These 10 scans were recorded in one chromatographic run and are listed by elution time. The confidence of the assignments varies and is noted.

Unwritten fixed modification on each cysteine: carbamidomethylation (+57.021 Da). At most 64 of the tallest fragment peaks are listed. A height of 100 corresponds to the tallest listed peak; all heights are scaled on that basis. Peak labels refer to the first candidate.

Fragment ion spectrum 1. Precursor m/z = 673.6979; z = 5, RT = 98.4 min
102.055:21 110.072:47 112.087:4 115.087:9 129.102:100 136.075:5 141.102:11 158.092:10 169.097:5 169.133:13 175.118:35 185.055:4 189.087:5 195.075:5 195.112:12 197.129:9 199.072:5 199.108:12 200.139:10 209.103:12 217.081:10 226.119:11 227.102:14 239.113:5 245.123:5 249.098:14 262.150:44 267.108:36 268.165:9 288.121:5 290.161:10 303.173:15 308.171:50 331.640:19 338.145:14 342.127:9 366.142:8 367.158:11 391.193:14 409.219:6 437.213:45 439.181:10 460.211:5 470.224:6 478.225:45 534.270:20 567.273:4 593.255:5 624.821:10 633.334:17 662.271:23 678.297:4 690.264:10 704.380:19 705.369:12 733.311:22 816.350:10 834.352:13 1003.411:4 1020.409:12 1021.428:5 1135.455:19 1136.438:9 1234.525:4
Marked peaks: y1 (175.118) | y2 (262.150) | y3 (391.193) | y4 (478.225) | y5 (593.255) | b3 (308.171) | b4 (437.213) | b5 (534.270) | b6 (633.334) | y1-NH3 (158.092) | y2-NH3 (245.123) | y4-H2O (460.211) | y5-H2O 2+ (288.121) | y6-H3PO4 (662.271) | y6-H3PO4 2+ (331.640) | y7-H3PO4 (733.311) | y7-H3PO4 2+ (367.158) | y8-H3PO4 (834.352) | y11-H3PO4 (1135.455) | y12-H3PO4 (1234.525) | b3-H2O (290.161) | a4 (409.219) | int. AP-CO (141.102) | int. AP (169.097) | int. PV-CO (169.133) | int. ES-CO (189.087) | int. PP (195.112) | int. PV (197.129) | int. ES-H2O (199.072) | int. EP-CO (199.108) | int. AK (200.139) | int. AH (209.103) | int. ES (217.081) | int. EP (227.102) | int. HE-CO (239.113) | int. HE-H2O (249.098) | int. HE (267.108) | int. PVA (268.165) | int. AHE (338.145) | int. PED (342.127) | int. PPED (439.181) | int. PEDK (470.224) | int. PPEDK (567.273) | E immonium (102.055) | H immonium (110.072) | R-NH3 immonium (112.087)
Putative IDs:
1. VAHEPVAPPEDKESESEAKVDGETAS(ph)DSESR selected as M+2, probability 99%
Precursor neutral mass: 3363.453 Da (M+2 peak)

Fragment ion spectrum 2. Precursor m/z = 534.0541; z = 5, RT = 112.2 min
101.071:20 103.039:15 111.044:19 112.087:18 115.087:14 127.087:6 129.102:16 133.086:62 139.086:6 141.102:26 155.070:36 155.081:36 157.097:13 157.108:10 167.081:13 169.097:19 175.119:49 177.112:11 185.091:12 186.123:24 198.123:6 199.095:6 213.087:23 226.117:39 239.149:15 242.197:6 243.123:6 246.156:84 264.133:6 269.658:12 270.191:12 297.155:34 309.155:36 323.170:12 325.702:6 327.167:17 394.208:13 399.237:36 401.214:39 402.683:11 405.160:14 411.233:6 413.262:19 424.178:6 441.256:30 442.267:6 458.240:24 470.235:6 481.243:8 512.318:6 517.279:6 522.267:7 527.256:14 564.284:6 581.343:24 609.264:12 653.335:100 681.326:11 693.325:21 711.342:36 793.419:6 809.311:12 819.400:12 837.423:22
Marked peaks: y1 (175.119) | y2 (246.156) | y4 (458.240) | y7 (809.311) | y7 2+ (405.160) | b5 (441.256) | b6 2+ (269.658) | b7 (653.335) | b7 2+ (327.167) | b9 (837.423) | y1-H2O (157.108) | y5-H3PO4 (527.256) | y5-H3PO4 2+ (264.133) | y7-H3PO4 (711.342) | b2-NH3 (239.149) | b9-H2O (819.400) | a5 (413.262) | int. GAP (226.117) | int. PAQ (297.155) | int. PGAP (323.170) | int. PAQP (394.208) | int. PAQPS (481.243) | int. PGAPAQ (522.267) | Q immonium (101.071) | R-NH3 immonium (112.087)
Putative IDs:
1. VRGGAPDPSPGATATPGAPAQPSS(ph)PDAR selected as M+1, probability 90%
Precursor neutral mass: 2665.234 Da (M+1 peak)

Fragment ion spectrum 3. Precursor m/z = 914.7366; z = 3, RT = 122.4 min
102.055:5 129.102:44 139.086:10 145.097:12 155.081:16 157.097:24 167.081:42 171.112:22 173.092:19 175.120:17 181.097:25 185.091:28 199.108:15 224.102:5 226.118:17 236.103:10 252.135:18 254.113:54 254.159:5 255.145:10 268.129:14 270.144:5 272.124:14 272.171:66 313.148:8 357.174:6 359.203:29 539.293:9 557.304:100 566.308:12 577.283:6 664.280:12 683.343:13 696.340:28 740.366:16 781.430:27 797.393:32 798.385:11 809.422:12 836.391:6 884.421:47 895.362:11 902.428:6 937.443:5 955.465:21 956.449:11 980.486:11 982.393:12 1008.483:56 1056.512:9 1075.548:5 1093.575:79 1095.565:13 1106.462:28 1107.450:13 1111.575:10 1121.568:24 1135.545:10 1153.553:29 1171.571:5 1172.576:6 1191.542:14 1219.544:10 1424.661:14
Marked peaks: y1 (175.120) | y2 (272.171) | y3 (359.203) | y5 (557.304) | y9 (895.362) | y10 (982.393) | b2 (173.092) | b6 (664.280) | b11 (1106.462) | b12 (1219.544) | y2-H2O (254.159) | y2-NH3 (255.145) | y5-H2O (539.293) | y7-H3PO4 (683.343) | y8-H3PO4 (740.366) | y9-H3PO4 (797.393) | y10-H3PO4 (884.421) | y11-H3PO4 (955.465) | y12-H3PO4 (1056.512) | y13-H3PO4 (1153.553) | y13-H3PO4 2+ (577.283) | y16-H3PO4 (1424.661) | b2-H2O (155.081) | b3-H2O (226.118) | b4-H3PO4 (313.148) | b6-H3PO4 (566.308) | b11-H3PO4 (1008.483) | b12-H3PO4 (1121.568) | a2 (145.097) | a12 (1191.542) | int. PS-CO (157.097) | int. PS-H2O (167.081) | int. PT-CO (171.112) | int. PT-H2O (181.097) | int. PS (185.091) | int. PT (199.108) | int. PTA-H2O (252.135) | int. PSS-H2O (254.113) | int. PTA (270.144) | int. PSS (272.124) | int. SPTA (357.174)
Putative IDs:
1. ATAS(ph)PRPSSGNIPSSPTASGGGS(ph)PTSPR selected as M+1, probability 95%
Precursor neutral mass: 2741.188 Da (M+1 peak)

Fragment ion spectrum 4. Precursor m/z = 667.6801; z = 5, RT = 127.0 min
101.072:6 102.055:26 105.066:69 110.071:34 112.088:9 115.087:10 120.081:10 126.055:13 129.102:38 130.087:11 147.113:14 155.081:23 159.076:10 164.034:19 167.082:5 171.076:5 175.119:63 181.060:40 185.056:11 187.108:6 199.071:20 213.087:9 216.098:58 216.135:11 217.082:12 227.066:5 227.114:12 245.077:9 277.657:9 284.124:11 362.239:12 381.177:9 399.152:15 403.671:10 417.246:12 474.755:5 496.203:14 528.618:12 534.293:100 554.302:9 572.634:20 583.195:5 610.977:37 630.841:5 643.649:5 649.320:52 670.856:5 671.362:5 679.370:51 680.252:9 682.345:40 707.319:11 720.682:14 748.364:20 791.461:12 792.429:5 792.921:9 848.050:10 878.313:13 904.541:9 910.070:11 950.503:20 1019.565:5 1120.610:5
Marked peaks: y1 (175.119) | y3 (417.246) | y4 (554.302) | y4 2+ (277.657) | y8 (950.503) | y11 2+ (630.841) | y12 2+ (679.370) | b2 (216.098) | y12-NH3 2+ (670.856) | b2-NH3 (199.071) | int. PGE (284.124) | int. PPGE (381.177) | int. PGED (399.152) | int. PPGED (496.203) | Q immonium (101.072) | E immonium (102.055) | H immonium (110.071) | R-NH3 immonium (112.088) | y12-NH3 2+ M+1 (671.362)
Putative IDs:
1. SQPPGEDS(ph)DTDVDDDS(ph)RPPGRPAEVHLER selected as M+1, probability 40%
2. SQPPGEDS(ph)DT(ph)DVDDDSRPPGRPAEVHLER selected as M+1, probability 30%
3. SQPPGEDSDT(ph)DVDDDS(ph)RPPGRPAEVHLER selected as M+1, probability 20%
The fragments leave the site open.
Precursor neutral mass: 3333.364 Da (M+1 peak)

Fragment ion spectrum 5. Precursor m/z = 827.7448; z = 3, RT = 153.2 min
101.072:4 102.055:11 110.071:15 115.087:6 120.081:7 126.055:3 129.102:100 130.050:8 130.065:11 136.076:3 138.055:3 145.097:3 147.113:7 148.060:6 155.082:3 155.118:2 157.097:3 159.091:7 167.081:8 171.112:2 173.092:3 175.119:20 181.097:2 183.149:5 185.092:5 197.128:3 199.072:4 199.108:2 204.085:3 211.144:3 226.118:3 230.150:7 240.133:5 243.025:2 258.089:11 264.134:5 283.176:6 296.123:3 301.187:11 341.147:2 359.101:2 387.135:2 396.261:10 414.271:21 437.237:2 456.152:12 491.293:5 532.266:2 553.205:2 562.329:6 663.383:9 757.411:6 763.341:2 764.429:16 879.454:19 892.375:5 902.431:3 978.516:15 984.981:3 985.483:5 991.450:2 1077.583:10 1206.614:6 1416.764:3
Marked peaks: y1 (175.119) | y4 (491.293) | y5 (562.329) | y6 (663.383) | y7 (764.429) | y8 (879.454) | y9 (978.516) | y10 (1077.583) | y11 (1206.614) | y13 (1416.764) | y14 2+ (757.411) | b2 (173.092) | b3 (301.187) | b4 (414.271) | y18-H3PO4 2+ (984.981) | b2-H2O (155.082) | b3-H2O (283.176) | b4-H2O (396.261) | b10-H3PO4 2+ (532.266) | a2 (145.097) | int. PCE (387.135) | int. PPLE (437.237) | E immonium (102.055) | y18-H3PO4 2+ M+1 (985.483)
Putative IDs:
1. ATKIPCES(ph)PPLEVVDTTASTKR selected as M+1, probability 99%
Precursor neutral mass: 2480.213 Da (M+1 peak)

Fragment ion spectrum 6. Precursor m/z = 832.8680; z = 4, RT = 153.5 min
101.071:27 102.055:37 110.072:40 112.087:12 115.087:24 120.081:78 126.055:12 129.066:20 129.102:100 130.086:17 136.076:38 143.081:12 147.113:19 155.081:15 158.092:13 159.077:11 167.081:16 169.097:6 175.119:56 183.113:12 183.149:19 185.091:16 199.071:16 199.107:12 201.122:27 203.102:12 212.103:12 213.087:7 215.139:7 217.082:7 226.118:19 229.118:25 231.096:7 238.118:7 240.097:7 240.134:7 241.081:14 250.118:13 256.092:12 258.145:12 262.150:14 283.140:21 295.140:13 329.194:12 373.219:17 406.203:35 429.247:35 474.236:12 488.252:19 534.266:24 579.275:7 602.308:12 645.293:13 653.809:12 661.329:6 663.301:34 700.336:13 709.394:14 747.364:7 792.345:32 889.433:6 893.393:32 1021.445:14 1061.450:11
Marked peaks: y1 (175.119) | y2 (262.150) | y4 (406.203) | y5 (534.266) | y6 (663.301) | y7 (792.345) | y8 (893.393) | y9 (1021.445) | b2 (143.081) | y1-NH3 (158.092) | b5-H3PO4 (474.236) | a2 (115.087) | int. SVA-H2O (240.134) | int. SVA (258.145) | Q immonium (101.071) | E immonium (102.055) | H immonium (110.072) | R-NH3 immonium (112.087) | F immonium (120.081)
Putative IDs:
1. AAFTT(ph)PDHAPLSPQSSVASSGSEQTEEQGSSR selected as M+2, probability 40%
2. AAFTTPDHAPLS(ph)PQSSVASSGSEQTEEQGSSR selected as M+2, probability 25%
3. AAFT(ph)TPDHAPLSPQSSVASSGSEQTEEQGSSR selected as M+2, probability 10%
The fragments leave the site open.
Precursor neutral mass: 3327.443 Da (M+2 peak)

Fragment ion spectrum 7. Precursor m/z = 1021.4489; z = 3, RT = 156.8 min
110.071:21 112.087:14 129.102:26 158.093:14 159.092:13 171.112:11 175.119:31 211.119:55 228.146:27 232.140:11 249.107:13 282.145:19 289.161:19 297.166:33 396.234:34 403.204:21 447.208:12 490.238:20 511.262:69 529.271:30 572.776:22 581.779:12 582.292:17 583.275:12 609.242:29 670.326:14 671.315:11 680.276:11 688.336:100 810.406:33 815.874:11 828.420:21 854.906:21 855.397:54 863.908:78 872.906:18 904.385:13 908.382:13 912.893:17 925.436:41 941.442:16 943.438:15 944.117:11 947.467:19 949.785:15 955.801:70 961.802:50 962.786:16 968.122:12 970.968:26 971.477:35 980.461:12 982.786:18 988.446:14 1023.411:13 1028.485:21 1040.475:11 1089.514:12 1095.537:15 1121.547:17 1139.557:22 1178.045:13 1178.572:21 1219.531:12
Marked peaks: y1 (175.119) | y2 (232.140) | y3 (289.161) | y4 (403.204) | y5 (490.238) | y7 (688.336) | y18 2+ (912.893) | b2 (228.146) | b5 (609.242) | b6 (680.276) | b8 (908.382) | b9 (1023.411) | y1-NH3 (158.093) | y7-H2O (670.326) | y7-NH3 (671.315) | y12-H3PO4 2+ (572.776) | y18-H3PO4 2+ (863.908) | y18-NH3 2+ (904.385) | y20-H3PO4 2+ (970.968) | y21-H3PO4 2+ (1028.485) | y24-H3PO4 2+ (1178.045) | b2-NH3 (211.119) | b3-H3PO4 (297.166) | b4-H3PO4 (396.234) | b5-H3PO4 (511.262) | b6-H3PO4 (582.292) | b8-H3PO4 (810.406) | b9-H3PO4 (925.436) | b11-H3PO4 (1139.557) | b11-H2O (1219.531) | precursor-H3PO4 3+ (988.446) | int. PPS (282.145) | int. PPSTAE (583.275) | R-NH3 immonium (112.087) | y20-H3PO4 2+ M+1 (971.477)
Putative IDs:
1. ARS(ph)VDALDDLTPPSTAESGSRS(ph)PTSNGGR selected as M+1, probability 80%
2. ARS(ph)VDALDDLTPPS(ph)TAESGSRSPTSNGGR selected as M+1, probability 5%
3. ARS(ph)VDALDDLTPPSTAES(ph)GSRSPTSNGGR selected as M+1, probability 5%
The fragments leave the site open.
Precursor neutral mass: 3061.325 Da (M+1 peak)

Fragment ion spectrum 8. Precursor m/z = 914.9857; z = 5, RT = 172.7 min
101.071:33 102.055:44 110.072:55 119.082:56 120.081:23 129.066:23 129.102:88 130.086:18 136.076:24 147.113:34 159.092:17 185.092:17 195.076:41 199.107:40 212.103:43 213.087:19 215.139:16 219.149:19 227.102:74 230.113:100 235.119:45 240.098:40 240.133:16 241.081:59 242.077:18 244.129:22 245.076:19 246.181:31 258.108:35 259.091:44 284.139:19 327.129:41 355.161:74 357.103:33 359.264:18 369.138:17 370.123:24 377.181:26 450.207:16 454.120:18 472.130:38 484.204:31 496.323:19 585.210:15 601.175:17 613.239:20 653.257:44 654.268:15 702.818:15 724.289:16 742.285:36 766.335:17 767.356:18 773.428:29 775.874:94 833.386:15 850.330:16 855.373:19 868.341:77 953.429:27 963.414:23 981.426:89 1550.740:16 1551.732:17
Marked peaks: y1 (147.113) | y2 (246.181) | y3 (359.264) | y4 (496.323) | y7 (773.428) | y13 (1550.740) | y13 2+ (775.874) | y14 2+ (833.386) | b5 (450.207) | b9 (868.341) | b10 (981.426) | y1-H2O (129.102) | y1-NH3 (130.086) | y13-NH3 2+ (767.356) | y16-NH3 2+ (953.429) | b9-H2O (850.330) | b10-H2O (963.414) | int. DPN (327.129) | int. PEQ (355.161) | int. PEQE (484.204) | int. PEQEEE (742.285) | Q immonium (101.071) | E immonium (102.055) | H immonium (110.072) | Y immonium (136.076) | y13 M+1 (1551.732)
Putative IDs:
1. GSAPHSESDLPEQEEEILGS(ph)DDDEQEDPNDYCKGGYHLVK selected as M+2, probability 85%
Precursor neutral mass: 4569.892 Da (M+2 peak)

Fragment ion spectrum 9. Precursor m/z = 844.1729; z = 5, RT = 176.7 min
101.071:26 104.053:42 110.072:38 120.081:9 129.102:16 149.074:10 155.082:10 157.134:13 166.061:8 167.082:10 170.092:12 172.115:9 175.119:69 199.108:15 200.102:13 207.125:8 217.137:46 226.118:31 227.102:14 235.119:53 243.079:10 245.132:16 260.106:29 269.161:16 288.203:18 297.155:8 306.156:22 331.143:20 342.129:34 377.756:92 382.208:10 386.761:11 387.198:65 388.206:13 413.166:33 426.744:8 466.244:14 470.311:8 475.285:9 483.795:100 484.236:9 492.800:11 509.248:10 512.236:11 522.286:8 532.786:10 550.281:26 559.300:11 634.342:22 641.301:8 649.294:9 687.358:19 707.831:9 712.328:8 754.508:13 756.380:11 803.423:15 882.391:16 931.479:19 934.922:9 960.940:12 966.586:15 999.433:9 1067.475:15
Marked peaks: y1 (175.119) | y2 (288.203) | y6 2+ (426.744) | y8 2+ (532.786) | b2 (245.132) | b5 (550.281) | b8 (803.423) | b9 (931.479) | b9 2+ (466.244) | y4-H3PO4 (470.311) | y6-H3PO4 (754.508) | y6-H3PO4 2+ (377.756) | y8-H3PO4 (966.586) | y8-H3PO4 2+ (483.795) | y11-H3PO4 2+ (634.342) | y13-H3PO4 2+ (756.380) | a2 (217.137) | a5 (522.286) | int. PG (155.082) | int. PE-CO (199.108) | int. QA (200.102) | int. PH-CO (207.125) | int. APG (226.118) | int. PE (227.102) | int. PH (235.119) | int. QM (260.106) | int. PHA (306.156) | int. MQA (331.143) | int. PED (342.129) | int. PGVQ (382.208) | int. PEDA (413.166) | int. PEDAV (512.236) | int. PHAPGV (559.300) | int. PEDAVH (649.294) | Q immonium (101.071) | M immonium (104.053) | H immonium (110.072)
Putative IDs:
1. MLPHAPGVQMQAIPEDAVHEDS(ph)GDEDGEDPDKRIS(ph)IR selected as M+2, probability 90%
Precursor neutral mass: 4215.828 Da (M+2 peak)

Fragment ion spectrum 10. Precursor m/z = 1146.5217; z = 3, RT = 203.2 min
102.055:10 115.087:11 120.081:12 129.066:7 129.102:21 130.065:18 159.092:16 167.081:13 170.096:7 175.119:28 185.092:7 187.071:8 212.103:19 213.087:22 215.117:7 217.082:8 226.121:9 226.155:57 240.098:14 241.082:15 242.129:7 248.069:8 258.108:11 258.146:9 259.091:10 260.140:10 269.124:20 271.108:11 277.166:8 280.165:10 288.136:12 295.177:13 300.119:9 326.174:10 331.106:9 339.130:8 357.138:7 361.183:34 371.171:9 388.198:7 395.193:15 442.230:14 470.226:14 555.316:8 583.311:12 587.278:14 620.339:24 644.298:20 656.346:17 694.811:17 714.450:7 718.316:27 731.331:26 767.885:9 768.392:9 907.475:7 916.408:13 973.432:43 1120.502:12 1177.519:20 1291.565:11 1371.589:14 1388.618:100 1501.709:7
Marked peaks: y1 (175.119) | y3 (361.183) | y5 (587.278) | y6 (644.298) | y7 (731.331) | y9 (916.408) | y10 (973.432) | y11 (1120.502) | y12 (1177.519) | y13 (1291.565) | y14 (1388.618) | y14 2+ (694.811) | y15 (1501.709) | b2 (288.136) | y14-NH3 (1371.589) | a2 (260.140) | int. DP-CO (185.092) | int. EG (187.071) | int. PN (212.103) | int. DP (213.087) | int. PK (226.155) | int. SC (248.069) | int. SGL (258.146) | int. PNG (269.124) | int. PDS (300.119) | int. PDSG (357.138) | int. PDSGL (470.226) | int. PDSGLL (583.311) | int. PKS(ph)PLD (718.316) | E immonium (102.055) | F immonium (120.081) | W immonium (159.092)
Putative IDs:
1. WTPKS(ph)PLDPDSGLLSCTLPNGFGGQSGPEGER selected as M+1, probability 85%
Precursor neutral mass: 3436.543 Da (M+1 peak)

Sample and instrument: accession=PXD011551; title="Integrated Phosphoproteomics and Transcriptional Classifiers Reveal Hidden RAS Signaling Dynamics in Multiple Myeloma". Source organism: Homo sapiens. Experimental condition: health: multiple myeloma; strain: MM.1S; extract: phosphopeptide enrichment (Fe3+-IMAC). The digesting enzyme was trypsin. The mass spectrometer used was Q Exactive Plus, with HCD as the fragmentation method.